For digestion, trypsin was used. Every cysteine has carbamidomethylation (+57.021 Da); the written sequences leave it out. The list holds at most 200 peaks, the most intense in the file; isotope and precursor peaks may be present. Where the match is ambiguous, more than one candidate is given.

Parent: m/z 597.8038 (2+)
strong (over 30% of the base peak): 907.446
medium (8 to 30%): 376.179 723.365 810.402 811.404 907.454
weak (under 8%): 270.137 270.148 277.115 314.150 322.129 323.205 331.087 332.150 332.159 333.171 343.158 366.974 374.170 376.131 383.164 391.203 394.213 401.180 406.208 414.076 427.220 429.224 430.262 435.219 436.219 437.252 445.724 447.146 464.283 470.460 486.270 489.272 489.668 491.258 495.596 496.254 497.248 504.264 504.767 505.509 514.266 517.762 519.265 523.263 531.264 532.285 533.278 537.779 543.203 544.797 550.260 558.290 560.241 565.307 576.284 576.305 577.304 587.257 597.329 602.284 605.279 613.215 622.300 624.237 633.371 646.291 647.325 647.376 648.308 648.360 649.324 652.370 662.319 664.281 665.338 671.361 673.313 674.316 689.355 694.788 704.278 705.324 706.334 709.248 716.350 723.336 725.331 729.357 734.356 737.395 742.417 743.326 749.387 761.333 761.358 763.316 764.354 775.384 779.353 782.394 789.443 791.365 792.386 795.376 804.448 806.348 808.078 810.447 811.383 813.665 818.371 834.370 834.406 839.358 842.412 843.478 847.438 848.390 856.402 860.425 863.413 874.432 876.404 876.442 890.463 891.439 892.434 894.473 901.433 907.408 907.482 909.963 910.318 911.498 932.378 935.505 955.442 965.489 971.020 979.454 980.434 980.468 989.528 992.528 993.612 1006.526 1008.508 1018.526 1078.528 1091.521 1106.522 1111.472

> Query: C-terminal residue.
Lysine [K].

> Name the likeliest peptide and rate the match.
STVPSFSINDK - firm

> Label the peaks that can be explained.
y6 (723.37), y8 (907.45), y7 (810.40), y7 M+1 (811.40), y3 (376.18), y4 (489.27), y5 (576.31), y7-H2O (792.39), int PSF (332.16), y9 (1006.53), b3-H2O (270.15), int PSF-H2O (314.15), y8-NH3^2 (445.72), y5-H2O (558.29), b7 (706.33)

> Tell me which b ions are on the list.
b7.